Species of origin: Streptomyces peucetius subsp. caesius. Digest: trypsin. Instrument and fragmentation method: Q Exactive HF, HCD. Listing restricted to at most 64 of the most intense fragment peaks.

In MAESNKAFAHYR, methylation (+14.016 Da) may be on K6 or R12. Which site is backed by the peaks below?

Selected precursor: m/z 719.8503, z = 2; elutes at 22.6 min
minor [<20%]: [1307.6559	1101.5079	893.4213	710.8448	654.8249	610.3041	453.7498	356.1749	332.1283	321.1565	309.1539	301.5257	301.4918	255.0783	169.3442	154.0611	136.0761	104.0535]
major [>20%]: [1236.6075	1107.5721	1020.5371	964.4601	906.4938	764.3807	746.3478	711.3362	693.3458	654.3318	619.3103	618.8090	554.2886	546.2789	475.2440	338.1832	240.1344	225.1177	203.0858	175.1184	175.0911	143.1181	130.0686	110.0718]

The site turns out to be K6: MAESNK(me)AFAHYR. Ion(s) y1 at 175.1184, y5 at 693.3458 and y6 at 764.3807: match for K6, no match for R12.

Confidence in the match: 90%
Peak annotations:
175.12 y1
338.18 y2
475.24 y3
546.28 y4
693.35 y5
764.38 y6
906.49 y7
453.75 y7++
1020.54 y8
1107.57 y9
554.29 y9++
1236.61 y10
618.81 y10++
1307.66 y11
654.33 y11++
203.09 b2
332.13 b3
746.35 b7
893.42 b8
964.46 b9
1101.51 b10
321.16 y2-NH3
610.30 y10-NH3++
175.09 a2
710.84 precursor-H2O++
711.34 precursor-NH3++
356.17 internal-FAH
104.05 immonium M
110.07 immonium H
136.08 immonium Y
619.31 y10++ isotope